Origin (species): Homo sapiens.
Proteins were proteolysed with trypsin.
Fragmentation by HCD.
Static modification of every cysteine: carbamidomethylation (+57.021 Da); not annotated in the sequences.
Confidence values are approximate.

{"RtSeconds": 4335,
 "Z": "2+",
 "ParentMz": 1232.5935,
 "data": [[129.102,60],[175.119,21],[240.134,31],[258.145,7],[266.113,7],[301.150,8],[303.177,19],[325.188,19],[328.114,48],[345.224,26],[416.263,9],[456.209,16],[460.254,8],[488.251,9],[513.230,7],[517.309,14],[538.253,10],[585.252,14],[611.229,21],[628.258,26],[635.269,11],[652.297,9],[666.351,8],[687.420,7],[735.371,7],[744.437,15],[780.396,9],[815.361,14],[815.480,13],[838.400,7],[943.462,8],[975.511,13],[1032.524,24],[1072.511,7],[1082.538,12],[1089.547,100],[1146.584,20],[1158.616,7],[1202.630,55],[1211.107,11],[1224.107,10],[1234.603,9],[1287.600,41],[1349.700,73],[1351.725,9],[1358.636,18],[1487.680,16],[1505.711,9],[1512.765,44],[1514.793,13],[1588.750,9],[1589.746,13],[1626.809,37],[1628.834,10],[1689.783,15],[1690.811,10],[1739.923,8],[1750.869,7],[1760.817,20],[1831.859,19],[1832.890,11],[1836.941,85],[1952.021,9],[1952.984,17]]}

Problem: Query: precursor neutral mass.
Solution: Taking the proton mass 1.00728 off the m/z and then multiplying by 2 gives 2463.172 Da.

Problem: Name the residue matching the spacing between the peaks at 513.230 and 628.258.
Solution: Delta = 115.028; match: aspartate (D) (residue mass 115.027).

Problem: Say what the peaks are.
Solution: y1 = 175.119 | y3 = 303.177 | y4 = 416.263 | y5 = 517.309 | y7 = 687.420 | y8 = 744.437 | y9 = 815.480 | y10 = 975.511 | y11 = 1032.524 | y12 = 1089.547 | y13 = 1202.630 | y14 = 1349.700 | y15 = 1512.765 | y16 = 1626.809 | y18 = 1836.941 | y21^2 = 1082.538 | y22^2 = 1146.584 | b2 = 301.150 | b4 = 513.230 | b5 = 628.258 | b7 = 838.400 | y12-17 = 1072.511 | y14-18^2 = 666.351 | b5-17 = 611.229 | b11-17 = 1358.636 | int(PLN) = 325.188 | int(PDD) = 328.114 | int(KPDD) = 456.209 | int(PLNY) = 488.251 | int(PDDPL) = 538.253 | int(PDDPLN) = 652.297

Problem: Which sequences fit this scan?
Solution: (carb)-EKPDDPLNYFLGGCAGGLTLGAR
Confidence in the match: 90%
Looks chimeric with: MMGSLLAATTEAPGEYFFSDGIR [z=2] - y3 = 345.224 | y4 = 460.254 | y11 = 1287.600 | y13 = 1487.680 | y15 = 1689.783 | y16 = 1760.817 | y17 = 1831.859